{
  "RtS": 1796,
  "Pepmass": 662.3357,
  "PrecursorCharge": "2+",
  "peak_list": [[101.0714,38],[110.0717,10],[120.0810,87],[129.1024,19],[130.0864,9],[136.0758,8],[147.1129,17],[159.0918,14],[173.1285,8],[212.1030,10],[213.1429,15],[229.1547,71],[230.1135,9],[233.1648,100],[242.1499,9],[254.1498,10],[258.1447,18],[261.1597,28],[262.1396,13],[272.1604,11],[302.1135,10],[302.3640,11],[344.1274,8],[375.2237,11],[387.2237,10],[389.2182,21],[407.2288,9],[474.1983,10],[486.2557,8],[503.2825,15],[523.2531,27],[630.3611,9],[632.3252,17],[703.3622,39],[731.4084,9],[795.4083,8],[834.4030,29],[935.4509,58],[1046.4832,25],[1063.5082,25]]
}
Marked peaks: {"imm(Q)": 101.07, "imm(F)": 120.08, "y1-H2O": 129.10, "y1-NH3": 130.09, "y1": 147.11, "internal QT-H2O": 212.10, "internal QT": 230.11, "a2": 233.16, "internal LQ": 242.15, "b2": 261.16, "y2": 262.14, "y3": 375.22, "b3": 389.22, "y4-NH3": 486.26, "y4": 503.28, "y9-H2O^2": 523.25, "y5": 632.33, "y6": 703.36, "y7": 834.40, "y8": 935.45, "y9-NH3": 1046.48, "y9": 1063.51}
Interpretation: FLQTMAEQLDK (prob. 99%)
Molecular formula: C58H94N14O19S | Error: +2.1 ppm | Backbone bonds with an ion: 9 of 10 | Residues the ladder does not order: F1-L2

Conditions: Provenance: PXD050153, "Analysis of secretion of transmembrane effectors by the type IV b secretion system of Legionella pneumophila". The analysed material came from Legionella pneumophila. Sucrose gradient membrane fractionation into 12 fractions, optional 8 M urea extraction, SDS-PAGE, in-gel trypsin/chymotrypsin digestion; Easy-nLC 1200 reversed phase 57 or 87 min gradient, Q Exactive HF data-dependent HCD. The proteins underwent trypsin digestion. MS2 fragmentation method: HCD.